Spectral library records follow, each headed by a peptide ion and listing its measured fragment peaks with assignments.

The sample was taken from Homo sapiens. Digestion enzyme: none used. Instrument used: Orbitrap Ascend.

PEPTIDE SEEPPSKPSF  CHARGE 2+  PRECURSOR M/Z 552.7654
110.072, 541
112.051, 1840
118.123, 533
120.081, 904 <F immonium>
121.914, 239
129.102, 1570
135.035, 472
136.076, 1241
165.055, 621
166.087, 468 <y1>
173.093, 495
175.087, 350
181.086, 253
181.098, 462
184.074, 285
189.087, 1967 <a2>
195.077, 544
201.088, 274
201.124, 675
203.082, 308
209.093, 632
213.088, 433
217.082, 2381 <b2>
221.093, 1156
223.109, 434
226.443, 293
229.119, 746
231.098, 731 <EE-CO internal>
240.135, 496
241.083, 911 <EE-H2O internal>
253.119, 301 <y2>
258.110, 642
259.094, 822 <EE internal>
269.115, 626
312.118, 297
312.157, 312
312.429, 333
313.188, 426 <PSK internal>
331.681, 959 <y6^2+>
335.261, 275
340.152, 526
346.125, 501 <b3>
350.172, 680 <y3>
363.156, 839
404.215, 710
410.240, 378 <PPSK internal>
452.179, 331
477.860, 349
505.252, 441
517.299, 640
543.755, 914 <parent-H2O^2+>
564.316, 667
616.367, 829
662.356, 1475 <y6>
709.504, 353
728.410, 456
730.435, 381
746.414, 497
759.406, 10000 <y7>
797.903, 654
837.457, 507
860.381, 517
905.414, 853
917.430, 507
Confidence: 99%

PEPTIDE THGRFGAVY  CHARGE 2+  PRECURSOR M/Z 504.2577
110.071, 498 <H immonium>
120.081, 289 <F immonium>
122.071, 253
123.044, 221
129.102, 1809
136.076, 1764 <Y immonium>
149.045, 236
165.055, 1349
169.061, 287
182.081, 2510 <y1>
186.124, 587
187.145, 370
195.088, 1122 <HG internal>
207.113, 541
211.119, 411 <a2>
222.087, 671
235.108, 465
239.114, 2844 <b2>
240.135, 334
281.051, 576
281.150, 768 <y2>
298.649, 247
333.178, 620
349.199, 409
350.188, 673
352.217, 748
371.167, 247
377.709, 359
387.734, 878
416.037, 466
423.253, 249
456.246, 376
464.725, 293
473.730, 221
478.235, 220
486.740, 277
487.237, 582
507.303, 237
560.329, 253
563.096, 762
588.325, 608
599.117, 299
614.303, 318
621.325, 1271
626.318, 225
656.326, 333 <b6>
697.389, 253
699.375, 1090
703.426, 1100
712.378, 388 <y6>
725.388, 1583
727.367, 8853 <b7>
735.406, 857
769.400, 10000 <y7>
774.463, 300
798.440, 4363 <a8>
808.419, 310 <b8-H2O>
821.443, 653
822.441, 1292
826.436, 8384 <b8>
906.458, 5991 <y8>
954.459, 1798
989.491, 1554
1007.502, 8320 <parent>
Confidence: 99%

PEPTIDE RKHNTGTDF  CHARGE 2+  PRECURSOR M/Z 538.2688
120.081, 186 <F immonium>
129.102, 364
149.045, 285
166.086, 153 <y1>
221.084, 155
223.064, 323
281.052, 1154
281.113, 249 <y2>
285.204, 321 <b2>
299.061, 215
328.965, 101
343.016, 157
347.691, 118 <b6^2+>
416.037, 128
417.035, 732
422.262, 184 <b3>
437.717, 163
446.722, 318 <b8-H2O^2+>
447.217, 394 <b8-NH3^2+>
505.105, 392
515.264, 103
528.782, 124
536.303, 276 <b4>
540.226, 113 <y5>
565.089, 1256
601.111, 363
637.351, 131 <b5>
694.372, 172 <b6>
777.411, 378 <b7-H2O>
791.332, 231 <y7>
795.423, 862 <b7>
817.424, 517
820.423, 660
910.450, 2859 <b8>
928.461, 646
1039.506, 516
1057.516, 1617
1075.524, 10000 <parent>
Confidence: 99%

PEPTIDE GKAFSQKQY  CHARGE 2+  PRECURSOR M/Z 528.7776
110.072, 564
120.081, 1859 <F immonium>
129.102, 10000
136.076, 1726 <Y immonium>
141.103, 537
169.098, 1072 <b2-NH3>
182.082, 1535 <y1>
186.124, 6740 <b2>
191.119, 804
199.108, 616
205.097, 618
216.098, 925 <SQ internal>
228.135, 499
234.125, 1305
239.151, 2935 <b3-H2O>
240.135, 962 <b3-NH3>
257.161, 2197 <b3>
292.129, 2015 <y2-H2O>
293.114, 1717 <y2-NH3>
310.140, 961 <y2>
344.193, 818 <SQK internal>
375.205, 828
376.235, 642 <a4>
382.725, 818
398.700, 1296
404.229, 1531 <b4>
411.217, 787
424.242, 645
459.836, 496
463.235, 528
467.700, 512
470.753, 562
471.246, 735
472.238, 953
477.226, 1093
479.757, 1243
487.747, 742
491.263, 811 <b5>
500.262, 704 <y8^2+>
506.272, 1025
506.749, 531
519.779, 803
520.266, 3746 <parent-NH3^2+>
520.742, 1004
562.303, 690
601.313, 754 <b6-H2O>
602.302, 607
619.321, 1556 <b6>
628.288, 600
653.328, 1416 <y5>
668.300, 2193
672.347, 1162
690.361, 1538
745.766, 642
747.417, 4616 <b7>
796.396, 3692
800.396, 4537 <y6>
854.405, 2378 <y7-NH3>
857.451, 3941
871.431, 8066 <y7>
875.475, 5246 <b8>
892.481, 1370
946.974, 777
991.509, 1762
Confidence: 99%

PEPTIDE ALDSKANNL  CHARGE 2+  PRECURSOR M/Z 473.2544
110.072, 180
111.044, 126
120.081, 414
129.102, 2047
132.102, 287 <y1>
133.032, 133
136.076, 784
143.118, 176
150.059, 272
157.134, 1196 <a2>
165.055, 304
182.082, 597
185.129, 312 <b2>
195.088, 184
200.140, 298
207.113, 136
219.134, 196
221.096, 217
229.119, 129 <y2-NH3>
306.665, 235
363.207, 173
375.131, 132
402.201, 156
407.254, 196
415.765, 299
416.252, 199
423.199, 137
437.088, 149
437.285, 132
455.097, 482
455.236, 126
516.243, 133
612.323, 995
613.261, 159
614.366, 477
616.369, 201
630.287, 125
632.377, 301
646.358, 358 <y6>
697.419, 1711
700.363, 142 <b7>
714.438, 210
725.409, 679
726.345, 135
727.333, 136
734.436, 270
744.353, 644 <y7-NH3>
745.469, 368
761.380, 2433 <y7>
768.443, 125
785.507, 637
796.445, 285
813.507, 214
814.408, 220 <b8>
815.391, 809
816.504, 233
832.466, 826
844.503, 327
879.445, 127
880.438, 289
924.482, 152
927.539, 627
928.514, 136
945.550, 10000
Confidence: 98%

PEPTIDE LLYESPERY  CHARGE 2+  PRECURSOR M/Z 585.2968
119.049, 267
119.081, 252
129.102, 391
130.065, 164
136.076, 2137 <Y immonium>
159.092, 158
165.055, 439
182.081, 845 <y1>
188.103, 323
195.077, 353
198.087, 166
199.072, 159
199.181, 3098 <a2>
216.098, 525
218.096, 162
227.176, 908 <b2>
230.114, 729
233.165, 886
239.154, 907
249.160, 221
261.160, 292
265.119, 599 <YE-CO internal>
293.113, 607 <YE internal>
317.153, 175 <y5-H2O^2+>
338.184, 279 <y2>
377.182, 395
380.144, 171 <YES internal>
390.239, 204 <b3>
416.215, 253
547.251, 162 <y4-NH3>
551.296, 248
553.772, 175
564.279, 1287 <y4>
576.288, 226 <parent-H2O^2+>
612.283, 345
631.318, 350
651.310, 3525 <y5>
672.335, 575
680.335, 820
725.368, 583
746.341, 552
762.343, 542 <y6-H2O>
780.353, 3352 <y6>
787.381, 161
793.422, 903
810.332, 182
824.449, 189
853.387, 327
859.414, 401
872.179, 170
909.408, 2263
940.490, 2935
941.507, 723
943.417, 10000 <y7>
953.473, 206
987.470, 227
988.483, 244
1022.490, 287
1051.824, 158
1056.501, 1132 <y8>
1150.564, 603
1168.484, 419
1168.577, 1191
1168.663, 1622
Confidence: 99%